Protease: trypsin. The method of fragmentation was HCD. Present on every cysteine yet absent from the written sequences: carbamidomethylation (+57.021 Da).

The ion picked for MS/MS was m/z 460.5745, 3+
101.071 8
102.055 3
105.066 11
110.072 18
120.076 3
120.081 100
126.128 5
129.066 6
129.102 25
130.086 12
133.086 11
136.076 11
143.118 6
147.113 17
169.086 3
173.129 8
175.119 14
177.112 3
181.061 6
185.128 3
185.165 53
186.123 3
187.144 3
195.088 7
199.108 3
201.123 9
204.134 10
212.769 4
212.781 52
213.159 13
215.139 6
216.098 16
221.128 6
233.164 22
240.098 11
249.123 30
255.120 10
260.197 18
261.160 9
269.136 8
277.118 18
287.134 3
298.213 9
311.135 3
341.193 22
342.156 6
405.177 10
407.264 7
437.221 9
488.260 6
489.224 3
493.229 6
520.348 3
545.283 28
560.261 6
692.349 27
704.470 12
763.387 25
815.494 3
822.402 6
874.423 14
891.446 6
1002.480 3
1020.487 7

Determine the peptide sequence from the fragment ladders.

The 3+ precursor ion, m/z 460.5745, has neutral mass 1378.702 Da.

Take water plus a proton (19.018) as the start and read the y series from the C-terminus:
y1 147.113: +128.095 = K
y2 204.134: +57.021 = G
y3 341.193: +137.059 = H
y4 488.260: +147.067 = F
y5 545.283: +57.023 = G
y6 692.349: +147.066 = F
y7 763.387: +71.038 = A
y8 891.446: +128.059 = Q
y9 1020.487: +129.041 = E
Whole peptide (MH+) minus the last y ion: 359.22 = a gap (residues unknown)

From these steps alone: [359.22 Da]EQAFGFHGK.

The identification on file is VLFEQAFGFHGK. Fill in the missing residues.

- VLF: calculated 359.221, observed 359.22
Peptide mass: 1378.703 Da (calculated).

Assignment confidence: firm, 99%
Annotated peaks: 101.071 immonium Q; 102.055 immonium E; 110.072 immonium H; 120.081 immonium F; 129.102 y1-H2O; 130.086 y1-NH3; 147.113 y1; 185.165 a2; 186.123 y2-H2O; 195.088 int(HG); 204.134 y2; 213.159 b2; 233.164 int(LF-CO); 249.123 int(FE-CO); 261.160 int(LF); 277.118 int(FE); 341.193 y3; 342.156 int(GFH); 405.177 int(FEQ); 488.260 y4; 489.224 int(FGFH); 545.283 y5; 692.349 y6; 763.387 y7; 874.423 y8-NH3; 891.446 y8; 1002.480 y9-H2O; 1020.487 y9